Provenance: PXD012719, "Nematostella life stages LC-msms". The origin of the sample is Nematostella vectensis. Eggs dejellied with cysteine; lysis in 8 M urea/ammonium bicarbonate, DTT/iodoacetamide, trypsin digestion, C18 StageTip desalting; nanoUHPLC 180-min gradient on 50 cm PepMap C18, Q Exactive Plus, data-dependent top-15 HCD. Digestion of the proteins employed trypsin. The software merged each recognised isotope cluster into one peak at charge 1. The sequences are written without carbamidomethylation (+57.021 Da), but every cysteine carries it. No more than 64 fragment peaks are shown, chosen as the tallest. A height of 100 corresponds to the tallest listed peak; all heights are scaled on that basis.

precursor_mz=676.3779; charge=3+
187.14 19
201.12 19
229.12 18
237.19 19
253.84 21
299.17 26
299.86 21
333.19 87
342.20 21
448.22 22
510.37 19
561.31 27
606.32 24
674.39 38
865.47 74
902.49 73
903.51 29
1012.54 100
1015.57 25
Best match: IPPNTTLQFIVELLDWK (prob. 0.90)
PTMs: none; Chemical formula: C97H151N21O26; Theoretical neutral mass: 2026.1139 Da; Error: -1.0 ppm; Share of listed intensity explained: 77%; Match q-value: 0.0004; Protein match: peptidylprolyl isomerase (NEMVEDRAFT_v1g183679, A7RZA5); Taxon: Nematostella vectensis
Peaks accounted for: int. VE-CO at 201.12, int. VE at 229.12, y2 at 333.19, int. IVE at 342.20, y3 at 448.22, y4 at 561.31, b6-H2O at 606.32, y5 at 674.39, b8 at 865.47, y7 at 902.49, b9 at 1012.54, y8 at 1015.57